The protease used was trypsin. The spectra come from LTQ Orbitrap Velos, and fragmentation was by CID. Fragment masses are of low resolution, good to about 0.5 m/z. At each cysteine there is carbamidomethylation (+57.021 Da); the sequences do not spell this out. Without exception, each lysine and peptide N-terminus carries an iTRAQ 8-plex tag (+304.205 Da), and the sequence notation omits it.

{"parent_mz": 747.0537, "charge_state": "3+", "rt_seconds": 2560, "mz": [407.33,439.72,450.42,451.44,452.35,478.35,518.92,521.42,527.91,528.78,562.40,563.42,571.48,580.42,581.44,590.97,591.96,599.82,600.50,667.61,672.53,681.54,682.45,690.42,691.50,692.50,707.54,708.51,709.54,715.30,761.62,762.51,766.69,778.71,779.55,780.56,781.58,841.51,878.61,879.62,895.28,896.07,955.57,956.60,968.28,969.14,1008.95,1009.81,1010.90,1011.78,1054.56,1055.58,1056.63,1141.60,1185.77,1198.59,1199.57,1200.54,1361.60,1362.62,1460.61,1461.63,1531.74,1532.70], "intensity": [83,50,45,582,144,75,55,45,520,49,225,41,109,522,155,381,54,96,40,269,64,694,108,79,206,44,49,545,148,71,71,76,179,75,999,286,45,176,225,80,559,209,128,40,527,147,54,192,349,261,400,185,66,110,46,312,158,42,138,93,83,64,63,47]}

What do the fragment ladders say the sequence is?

Taking the precursor at m/z 747.0537 with its charge of 3+, we get a neutral mass of 2238.139 Da.

y-ion series, C-terminus onward, starting at 19.018 (water plus a proton):
y1 451.44: +432.42 = K(+304.21)
y2 580.42: +128.98 = E
y3 708.51: +128.09 = Q
y4 779.55: +71.04 = A
y5 878.61: +99.06 = V
y? 1185.77: +307.16 = a gap that fits C(+57.02) + F, or C(+57.02) + M(+15.99) (order open)
Final y -> MH+: 1053.38 = residues left unassigned

b ladder from the N-terminus, baseline proton = 1.007:
b? 841.51: +840.50 = residues left unassigned
b? 955.57: +114.06 = N
b? 1054.56: +98.99 = V
b? 1141.60: +87.04 = S
b? 1198.59: +56.99 = G
b? 1361.60: +163.01 = Y
b? 1531.74: +170.14 = a gap that fits A + V, or G + L/I (order open)
Subtract the last b ion from the whole peptide (MH+, less water): 689.40 = residues left unassigned

Combined: (840.50 Da)NVSGYVAQEK. These steps give only the mass of each gap.

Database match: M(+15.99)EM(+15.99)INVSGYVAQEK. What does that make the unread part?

(+304.21)-M(+15.99)EM(+15.99)I weighs 840.403, for the gap of 840.50.
Total: 2238.149 Da calculated, 2238.139 Da from the precursor.

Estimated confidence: near certain, 99%
Fragment annotation:
- y1, 451.44
- b5(2+), 478.35
- y6(2+), 521.42
- b6(2+), 527.91
- y2-H2O or b7-H2O(2+), 562.40
- b7(2+), 571.48
- y2, 580.42
- b8-H2O(2+), 590.97
- b8(2+), 599.82
- b9-H2O(2+), 672.53
- b9(2+), 681.54
- y3-H2O, 690.42
- y3, 708.51
- y3+i, 709.54
- y4-H2O, 761.62
- y4-NH3, 762.51
- b11(2+), 766.69
- y4, 779.55
- y4+i, 780.56
- b4, 841.51
- y5, 878.61
- y5+i, 879.62
- b13(2+), 895.28
- b5, 955.57
- b5+i, 956.60
- b6, 1054.56
- b6+i, 1055.58
- b7, 1141.60
- y8, 1185.77
- b8, 1198.59
- b8+i, 1199.57
- b9, 1361.60
- b9+i, 1362.62
- b11, 1531.74
- b11+i, 1532.70